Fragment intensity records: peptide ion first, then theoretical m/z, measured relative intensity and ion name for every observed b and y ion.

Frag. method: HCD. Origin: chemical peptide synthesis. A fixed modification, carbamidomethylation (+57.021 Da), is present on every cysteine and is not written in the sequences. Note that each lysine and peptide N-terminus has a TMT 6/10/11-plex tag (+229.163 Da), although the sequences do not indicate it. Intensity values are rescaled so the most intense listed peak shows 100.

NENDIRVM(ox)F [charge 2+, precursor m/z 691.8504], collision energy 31
[
(166.086 1) y1
(313.122 3) y2
(344.213 3) b1
(473.256 4) b2
(486.259 7) b6++
(535.793 2) b7++
(587.299 4) b3
(609.311 3) b8++
(681.375 38) y5
(702.326 100) b4
(815.410 4) b5
(910.445 2) y7
(1039.488 1) y8
]

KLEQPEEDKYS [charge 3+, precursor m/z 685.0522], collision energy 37
[
(269.113 3) y2
(294.218 24) b1++
(350.760 17) b2++
(415.281 100) b3++
(479.310 61) b4++
(527.837 5) b5++
(548.772 3) y7++
(587.428 18) b1
(592.358 15) b6++
(626.371 39) y3
(656.879 7) b7++
(700.512 8) b2
(714.393 19) b8++
(741.398 11) y4
(829.555 16) b3
(870.441 13) y5
(957.613 14) b4
(999.483 6) y6
(1096.536 23) y7
(1183.709 1) b6
(1224.595 2) y8
(1427.778 2) b8
(1466.721 2) y10
]

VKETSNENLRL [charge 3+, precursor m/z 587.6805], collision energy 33
[
(408.273 67) b3++
(458.797 33) b4++
(559.335 33) b6++
(623.856 100) b7++
(680.877 100) b8++
(716.901 33) y10++
(737.419 67) b9++
]

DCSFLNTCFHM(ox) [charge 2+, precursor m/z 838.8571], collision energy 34
[
(166.053 15) y1
(303.112 61) y2
(345.197 48) b1
(450.181 8) y3
(505.228 17) b2
(592.260 44) b3
(610.211 3) y4
(739.328 100) b4
(756.334 12) b10++
(852.412 81) b5
(966.455 53) b6
(1067.503 30) b7
(1227.534 29) b8
(1374.602 20) b9
]

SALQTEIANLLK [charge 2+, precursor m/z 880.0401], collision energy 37
[
(317.202 41) b1
(376.276 100) y1
(388.239 69) b2
(489.360 52) y2
(501.323 67) b3
(602.444 26) y3
(629.382 64) b4
(686.424 6) y10++
(716.487 40) y4
(730.430 30) b5
(787.524 57) y5
(859.472 89) b6
(900.608 31) y6
(972.556 49) b7
(1029.651 21) y7
(1043.593 37) b8
(1130.698 36) y8
(1157.636 38) b9
(1258.757 21) y9
(1270.720 28) b10
(1371.841 11) y10
(1383.804 14) b11
(1442.878 10) y11
]

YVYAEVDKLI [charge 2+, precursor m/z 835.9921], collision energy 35
[
(393.234 100) b1
(473.295 2) y6++
(492.302 76) b2
(602.444 89) y3
(655.365 35) b3
(713.903 57) b8++
(717.471 21) y4
(726.402 29) b4
(770.445 43) b9++
(816.539 24) y5
(855.445 38) b5
(945.582 16) y6
(954.513 17) b6
(1016.619 23) y7
(1069.540 49) b7
(1179.682 32) y8
(1278.751 17) y9
]